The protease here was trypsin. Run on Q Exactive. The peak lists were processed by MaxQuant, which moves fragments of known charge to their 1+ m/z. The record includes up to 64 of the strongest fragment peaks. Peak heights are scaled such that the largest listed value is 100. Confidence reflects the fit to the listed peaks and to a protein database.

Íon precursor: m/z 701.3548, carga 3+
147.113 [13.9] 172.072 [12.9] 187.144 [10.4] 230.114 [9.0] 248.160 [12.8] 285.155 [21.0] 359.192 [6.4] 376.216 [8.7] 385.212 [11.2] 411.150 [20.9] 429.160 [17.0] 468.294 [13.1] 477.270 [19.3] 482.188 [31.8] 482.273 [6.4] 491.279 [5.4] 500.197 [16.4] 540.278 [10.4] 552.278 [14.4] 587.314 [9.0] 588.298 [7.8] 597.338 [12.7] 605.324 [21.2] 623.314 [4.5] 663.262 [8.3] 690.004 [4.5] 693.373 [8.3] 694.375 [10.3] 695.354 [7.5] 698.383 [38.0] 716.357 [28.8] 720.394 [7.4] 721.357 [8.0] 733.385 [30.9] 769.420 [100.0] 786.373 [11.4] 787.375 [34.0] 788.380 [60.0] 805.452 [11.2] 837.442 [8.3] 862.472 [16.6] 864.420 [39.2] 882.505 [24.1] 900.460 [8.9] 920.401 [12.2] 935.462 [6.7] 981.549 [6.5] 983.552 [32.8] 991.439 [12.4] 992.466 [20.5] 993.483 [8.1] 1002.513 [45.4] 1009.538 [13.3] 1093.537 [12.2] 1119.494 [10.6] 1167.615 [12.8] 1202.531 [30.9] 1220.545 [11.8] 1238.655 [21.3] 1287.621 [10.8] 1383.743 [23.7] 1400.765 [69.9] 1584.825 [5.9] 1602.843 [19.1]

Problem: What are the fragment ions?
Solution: 147.11 (y1), 385.21 (y7++), 411.15 (b4-H2O), 429.16 (b4), 468.29 (y4), 482.19 (b5-H2O), 500.20 (b5), 597.34 (y5), 663.26 (b6), 695.35 (precursor-H2O+++), 698.38 (y6), 720.39 (y13++), 769.42 (y7), 837.44 (y15++), 882.51 (y8), 920.40 (b8), 983.55 (y9), 991.44 (b9), 1119.49 (b10), 1202.53 (b11-H2O), 1220.55 (b11), 1584.83 (y14-H2O), 1602.84 (y14)

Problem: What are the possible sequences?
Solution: [Gln->pyro-Glu]-QSETAYKEAQTIATEHLAK
Confidence: 0.99